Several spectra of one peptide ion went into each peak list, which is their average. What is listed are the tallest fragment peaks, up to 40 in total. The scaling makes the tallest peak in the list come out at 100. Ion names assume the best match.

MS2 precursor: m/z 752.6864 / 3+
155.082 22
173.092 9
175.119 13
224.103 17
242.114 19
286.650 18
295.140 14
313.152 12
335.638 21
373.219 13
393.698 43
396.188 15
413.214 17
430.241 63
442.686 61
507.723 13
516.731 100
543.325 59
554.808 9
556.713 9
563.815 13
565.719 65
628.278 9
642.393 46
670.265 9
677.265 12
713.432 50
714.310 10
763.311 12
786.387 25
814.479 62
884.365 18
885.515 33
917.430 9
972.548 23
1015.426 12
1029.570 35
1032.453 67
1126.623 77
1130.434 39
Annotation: 175.12 -> y1 +R, 373.22 -> y3 +PT, 430.24 -> y4 +G, 543.33 -> y5 +L, 642.39 -> y6 +V, 713.43 -> y7 +A, 814.48 -> y8 +T, 885.52 -> y9 +A, 972.55 -> y10 +S, 1029.57 -> y11 +G, 1126.62 -> y12 +P, 563.82 -> y12^2, 670.27 -> b4, 335.64 -> b4^2, 884.37 -> b6 +VD, 442.69 -> b6^2, 1130.43 -> b8 +MD, 565.72 -> b8^2, 413.21 -> y4-NH3, 554.81 -> y12-H2O^2, 286.65 -> b4-H3PO4^2, 786.39 -> b6-H3PO4, 393.70 -> b6-H3PO4^2, 917.43 -> b7-H3PO4, 1032.45 -> b8-H3PO4, 516.73 -> b8-H3PO4^2, 556.71 -> b8-H2O^2, 677.27 -> b11-H2O^2, 763.31 -> b13-H2O^2, 155.08 -> int. PG, 173.09 -> int. AT, 224.10 -> int. PGS-H2O, 242.11 -> int. PGS, 313.15 -> int. PGSA
Match: [iTRAQ4plex]-SRS[Phospho]DVDMDPGSATAVLGPTR, tentative / [iTRAQ4plex]-S[Phospho]RSDVDMDPGSATAVLGPTR, tentative
Too few site-determining ions to place the modification firmly.

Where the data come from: The biological source of the sample is Mus musculus. Spectra were acquired by HCD fragmentation.